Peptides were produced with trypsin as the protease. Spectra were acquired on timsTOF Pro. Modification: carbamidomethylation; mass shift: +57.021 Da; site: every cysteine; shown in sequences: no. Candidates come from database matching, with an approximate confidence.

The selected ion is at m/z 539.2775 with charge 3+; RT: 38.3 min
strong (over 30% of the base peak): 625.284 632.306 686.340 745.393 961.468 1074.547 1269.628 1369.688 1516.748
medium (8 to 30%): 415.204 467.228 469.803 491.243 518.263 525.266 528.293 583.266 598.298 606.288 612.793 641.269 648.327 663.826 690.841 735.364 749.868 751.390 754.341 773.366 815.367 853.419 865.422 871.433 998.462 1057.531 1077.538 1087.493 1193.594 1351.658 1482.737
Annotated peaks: 518.263 = y4 | 632.306 = y5 | 745.393 = y6 | 961.468 = y8 | 1074.547 = y9 | 1369.688 = y12 | 1516.748 = y13 | 871.433 = b8 | 735.364 = b13(2+) | 1057.531 = y9-NH3 | 1193.594 = y10-H2O | 1351.658 = y12-H2O | 749.868 = y13-H2O(2+) | 853.419 = b8-H2O
Hits:
1) VFTGHLSEINSHFK: 0.99
Mods: none
Molecular formula: C74H110N20O21
Calculated mass: 1614.8154 Da
Share of listed intensity explained: 52%
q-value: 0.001
Measured neutral mass: 1614.811 Da
Termini: one end was not made by the enzyme
Order taken from the database: T3-H5, S7-E8, S11-F13